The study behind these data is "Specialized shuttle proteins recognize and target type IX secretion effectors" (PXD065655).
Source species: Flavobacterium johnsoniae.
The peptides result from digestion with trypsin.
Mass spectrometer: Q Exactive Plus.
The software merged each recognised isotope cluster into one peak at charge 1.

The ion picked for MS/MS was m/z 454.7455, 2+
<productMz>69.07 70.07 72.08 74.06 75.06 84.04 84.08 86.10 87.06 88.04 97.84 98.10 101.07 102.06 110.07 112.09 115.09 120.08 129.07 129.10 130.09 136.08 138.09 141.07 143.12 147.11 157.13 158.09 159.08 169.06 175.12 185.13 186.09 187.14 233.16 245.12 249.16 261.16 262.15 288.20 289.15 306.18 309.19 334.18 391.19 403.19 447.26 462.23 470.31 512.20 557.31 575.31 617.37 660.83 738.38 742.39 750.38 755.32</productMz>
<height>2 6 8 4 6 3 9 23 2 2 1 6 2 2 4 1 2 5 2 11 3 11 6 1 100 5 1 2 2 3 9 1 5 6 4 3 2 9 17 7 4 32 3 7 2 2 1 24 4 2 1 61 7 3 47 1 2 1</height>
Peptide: [Carbamidomethyl]-IYIAESR
Match confidence: highly likely
Formula: C40H65N11O13 | Precursor mass error: +0.1 ppm | Bonds covered: 6 of 6 | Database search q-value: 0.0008 | Precursor neutral mass: 907.476 Da
Ion assignments: 175.12 = y(1), 262.15 = y(2), 391.19 = y(3), 462.23 = y(4), 575.31 = y(5), 738.38 = y(6), 334.18 = b(2), 447.26 = b(3), 158.09 = y(1)-NH3, 245.12 = y(2)-NH3, 557.31 = y(5)-H2O, 143.12 = a(1), 306.18 = a(2), 157.13 = int. IA-CO, 185.13 = int. IA, 84.04 = E-H2O immonium, 86.10 = L/I immonium, 102.06 = E immonium, 112.09 = R-NH3 immonium, 136.08 = Y immonium